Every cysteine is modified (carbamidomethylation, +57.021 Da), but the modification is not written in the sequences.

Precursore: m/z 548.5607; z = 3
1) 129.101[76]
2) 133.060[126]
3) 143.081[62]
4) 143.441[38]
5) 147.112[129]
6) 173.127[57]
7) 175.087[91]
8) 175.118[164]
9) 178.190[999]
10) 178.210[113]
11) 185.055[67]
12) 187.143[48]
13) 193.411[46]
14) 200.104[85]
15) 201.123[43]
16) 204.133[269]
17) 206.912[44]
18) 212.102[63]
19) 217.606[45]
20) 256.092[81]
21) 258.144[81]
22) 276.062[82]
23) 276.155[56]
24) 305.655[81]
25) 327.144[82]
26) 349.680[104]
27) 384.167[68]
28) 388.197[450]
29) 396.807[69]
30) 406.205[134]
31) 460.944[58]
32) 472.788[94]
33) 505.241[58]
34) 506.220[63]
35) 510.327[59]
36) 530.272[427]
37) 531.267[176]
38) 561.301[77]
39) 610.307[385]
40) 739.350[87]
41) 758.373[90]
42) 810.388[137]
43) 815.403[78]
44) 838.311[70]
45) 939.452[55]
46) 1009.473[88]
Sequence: DCACQAQAEPNSHR
Assignment confidence: very likely
Molecular formula: C62H98N24O25S2
Monoisotopic mass: 1642.6576 Da
Explained intensity: 20%
Protein: Integrin beta-3 (ITGB3, P05106)
Organism: Homo sapiens
Peptide ends: one end was not made by the enzyme
Residues the ladder does not order: D1-C2, A3-Q5, A6-Q7, P10-N11, S12-H13
Assigned peaks: 175.118 = y1 | 200.104 = y3^2 | 610.307 = y5 | 305.655 = y5^2 | 739.350 = y6 | 810.388 = y7 | 1009.473 = y9 | 505.241 = y9^2 | 276.062 = b2

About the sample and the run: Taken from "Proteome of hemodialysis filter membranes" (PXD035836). The sample is from Homo sapiens. Sample conditions: material: hemodialysis membrane eluate; clinical group: end stage renal disease; treatment: hemodialysis; extract: chaotropic buffer elution; method: Orbitrap Fusion Lumos. Cleaved with trypsin. Ion dissociation was performed by HCD.